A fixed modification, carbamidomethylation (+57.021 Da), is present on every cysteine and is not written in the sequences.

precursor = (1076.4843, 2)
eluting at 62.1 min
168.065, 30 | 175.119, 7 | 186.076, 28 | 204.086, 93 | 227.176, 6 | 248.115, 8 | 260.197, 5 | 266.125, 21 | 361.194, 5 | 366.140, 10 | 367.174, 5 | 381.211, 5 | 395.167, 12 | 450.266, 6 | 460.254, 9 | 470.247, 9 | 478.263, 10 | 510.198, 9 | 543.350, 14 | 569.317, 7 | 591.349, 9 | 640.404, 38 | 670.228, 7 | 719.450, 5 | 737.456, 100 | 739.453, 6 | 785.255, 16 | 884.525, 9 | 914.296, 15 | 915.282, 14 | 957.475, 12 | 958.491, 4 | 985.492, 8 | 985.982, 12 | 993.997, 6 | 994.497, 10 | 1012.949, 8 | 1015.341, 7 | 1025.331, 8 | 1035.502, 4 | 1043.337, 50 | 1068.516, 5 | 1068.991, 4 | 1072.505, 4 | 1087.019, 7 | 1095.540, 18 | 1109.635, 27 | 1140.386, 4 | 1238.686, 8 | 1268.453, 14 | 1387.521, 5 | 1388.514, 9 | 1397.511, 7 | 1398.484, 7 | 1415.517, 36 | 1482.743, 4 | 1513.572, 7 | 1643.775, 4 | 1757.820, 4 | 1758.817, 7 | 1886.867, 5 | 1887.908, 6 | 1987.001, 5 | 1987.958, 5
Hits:
1. GAHEDCDEEPQFPPPSVIK (99%)
Modifications: only the fixed ones
Molecular formula: C93H138N24O33S
Share of listed intensity explained: 57%
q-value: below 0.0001
Species: Homo sapiens
Order not fixed by the main ion series: G1-H3, P15-V17, I18-K19
Fragment annotation:
mz,ion
248.115,b3-H2O
260.197,y2
266.125,b3
367.174,a4
381.211,internal PPSV
395.167,b4
478.263,internal PPPSV
510.198,b5
543.350,y5
591.349,internal PPPSVI
640.404,y6
670.228,b6
719.450,y7-H2O
737.456,y7
785.255,b7
884.525,y8
914.296,b8
1015.341,a9
1025.331,b9-H2O
1043.337,b9
1109.635,y10
1140.386,b10
1238.686,y11
1268.453,b11
1387.521,a12
1397.511,b12-H2O
1398.484,b12-NH3
1415.517,b12
1482.743,y13
1757.820,y15
1758.817,y15 13C
1886.867,y16

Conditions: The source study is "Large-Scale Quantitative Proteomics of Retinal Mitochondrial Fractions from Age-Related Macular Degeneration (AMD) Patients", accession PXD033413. The sample derives from Homo sapiens. Digestion was done with trypsin. MS used: Orbitrap Fusion Lumos.